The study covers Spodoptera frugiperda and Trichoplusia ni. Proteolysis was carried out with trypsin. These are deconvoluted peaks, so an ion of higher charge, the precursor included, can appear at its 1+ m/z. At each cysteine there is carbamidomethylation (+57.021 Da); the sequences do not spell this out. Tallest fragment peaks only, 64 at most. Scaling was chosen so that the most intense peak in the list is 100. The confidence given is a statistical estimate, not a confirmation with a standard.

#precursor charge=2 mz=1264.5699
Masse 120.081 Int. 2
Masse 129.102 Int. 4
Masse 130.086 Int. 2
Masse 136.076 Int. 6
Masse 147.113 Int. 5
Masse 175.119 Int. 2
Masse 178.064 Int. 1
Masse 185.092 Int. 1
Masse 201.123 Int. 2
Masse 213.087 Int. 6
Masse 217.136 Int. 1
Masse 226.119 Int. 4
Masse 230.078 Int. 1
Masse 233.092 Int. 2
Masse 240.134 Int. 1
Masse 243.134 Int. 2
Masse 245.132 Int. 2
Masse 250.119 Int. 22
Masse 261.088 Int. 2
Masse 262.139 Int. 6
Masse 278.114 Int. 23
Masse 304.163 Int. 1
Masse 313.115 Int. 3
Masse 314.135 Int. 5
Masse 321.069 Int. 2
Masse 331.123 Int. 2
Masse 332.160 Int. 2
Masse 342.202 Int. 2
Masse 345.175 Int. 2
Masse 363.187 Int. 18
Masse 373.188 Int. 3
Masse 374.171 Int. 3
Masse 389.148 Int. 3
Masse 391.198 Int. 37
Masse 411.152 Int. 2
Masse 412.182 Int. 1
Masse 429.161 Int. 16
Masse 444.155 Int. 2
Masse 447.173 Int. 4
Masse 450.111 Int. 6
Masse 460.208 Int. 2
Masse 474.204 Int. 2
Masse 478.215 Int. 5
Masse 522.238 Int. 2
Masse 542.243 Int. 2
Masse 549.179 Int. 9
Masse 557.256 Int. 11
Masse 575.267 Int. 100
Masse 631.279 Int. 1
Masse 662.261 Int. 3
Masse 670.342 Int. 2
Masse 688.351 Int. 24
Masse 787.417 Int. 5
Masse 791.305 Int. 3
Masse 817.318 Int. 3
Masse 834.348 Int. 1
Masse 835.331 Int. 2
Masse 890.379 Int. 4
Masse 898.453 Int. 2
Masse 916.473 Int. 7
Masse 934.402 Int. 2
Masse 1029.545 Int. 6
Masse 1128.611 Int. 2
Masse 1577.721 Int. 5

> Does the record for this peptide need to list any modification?
No, none.

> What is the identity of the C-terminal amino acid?
K, lysine.

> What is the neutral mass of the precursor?
2527.125 Da, from (m/z − 1.00728) × 2.

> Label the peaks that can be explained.
129.102 = y1-H2O | 130.086 = y1-NH3 | 136.076 = immonium Y | 147.113 = y1 | 185.092 = int(PD-CO) | 201.123 = int(TV) | 213.087 = int(PD) | 217.136 = int(LM-CO) | 230.078 = int(ND) | 243.134 = int(IE) | 245.132 = int(LM) | 250.119 = a2 | 261.088 = b2-NH3 | 262.139 = y2 | 278.114 = b2 | 313.115 = int(NDT-H2O) | 314.135 = int(PDT) | 321.069 = int(CC) | 331.123 = int(NDT) | 342.202 = int(EVI) | 345.175 = y3-H2O | 363.187 = y3 | 373.188 = b3-H2O | 374.171 = b3-NH3 | 389.148 = int(CEV) | 391.198 = b3 | 429.161 = int(PDTD) | 450.111 = int(CCE) | 460.208 = y4-H2O | 474.204 = int(LMND) | 478.215 = y4 | 522.238 = b4 | 549.179 = int(VCCE) | 557.256 = y5-H2O | 575.267 = y5 | 670.342 = y6-H2O | 688.351 = y6 | 787.417 = y7 | 834.348 = b7-H2O | 835.331 = b7-NH3 | 898.453 = y8-H2O | 934.402 = b8-NH3 | 1029.545 = y9 | 1128.611 = y10 | 1577.721 = y13

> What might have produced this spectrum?
NYLMNDTVCCEVIEVIPDTDK
Assignment confidence: confident, 99%
Alternatives: -

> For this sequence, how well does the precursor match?
Since the calculated m/z is 1264.5713, the error works out to -1.1 ppm.

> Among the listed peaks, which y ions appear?
y1, y2, y3, y4, y5, y6, y7, y9, y10 and y13.

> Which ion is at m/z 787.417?
The peak at m/z 787.417 is the ion y7, which here means the last 7 residues (VIPDTDK), charge 1+.

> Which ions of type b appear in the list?
b2, b3 and b4.